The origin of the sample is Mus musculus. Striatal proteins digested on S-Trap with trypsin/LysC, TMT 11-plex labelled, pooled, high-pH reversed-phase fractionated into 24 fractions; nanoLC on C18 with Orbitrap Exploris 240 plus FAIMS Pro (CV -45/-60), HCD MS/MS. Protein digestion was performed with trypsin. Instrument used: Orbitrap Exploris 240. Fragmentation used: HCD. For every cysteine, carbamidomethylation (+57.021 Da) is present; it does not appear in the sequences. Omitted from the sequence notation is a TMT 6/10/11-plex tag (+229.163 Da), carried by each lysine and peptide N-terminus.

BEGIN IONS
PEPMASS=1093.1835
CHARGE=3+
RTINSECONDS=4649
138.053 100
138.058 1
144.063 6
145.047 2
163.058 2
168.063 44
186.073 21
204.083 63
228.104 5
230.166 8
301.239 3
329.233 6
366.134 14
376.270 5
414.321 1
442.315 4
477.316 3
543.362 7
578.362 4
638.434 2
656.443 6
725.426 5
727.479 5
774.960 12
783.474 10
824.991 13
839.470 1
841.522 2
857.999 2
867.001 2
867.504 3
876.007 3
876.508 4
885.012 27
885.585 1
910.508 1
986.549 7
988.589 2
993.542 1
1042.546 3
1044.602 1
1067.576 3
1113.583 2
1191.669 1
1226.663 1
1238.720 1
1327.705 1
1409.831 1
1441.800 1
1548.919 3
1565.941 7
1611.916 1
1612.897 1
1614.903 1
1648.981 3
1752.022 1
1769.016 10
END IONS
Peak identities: y1 = 376.270, y2 = 477.316, y3 = 578.362, y4 = 725.426, y5 = 839.470, y6 = 910.508, b1 = 329.233, b2 = 442.315, b3 = 543.362, b4 = 656.443, b5 = 727.479, b6 = 841.522, b7 = 988.589, b4-H2O = 638.434, a1 = 301.239, a2 = 414.321, HexNAc fragment oxonium = 138.053, HexNAc fragment oxonium = 144.063, HexNAc-2H2O oxonium = 168.063, HexNAc-H2O oxonium = 186.073, HexNAc oxonium = 204.083, HexHexNAc oxonium = 366.134, Y0++ = 783.474, Y1++ = 885.012, Y2++ = 986.549, Y3++ = 1067.576, Y0 = 1565.941, Y1 = 1769.016, cleaved tag = 230.166
Plausible peptides:
1) VLTLANFTTK with an N-glycan of about 1712 Da, composition not settled (confidence 0.90)
Neutral mass: 3276.529 Da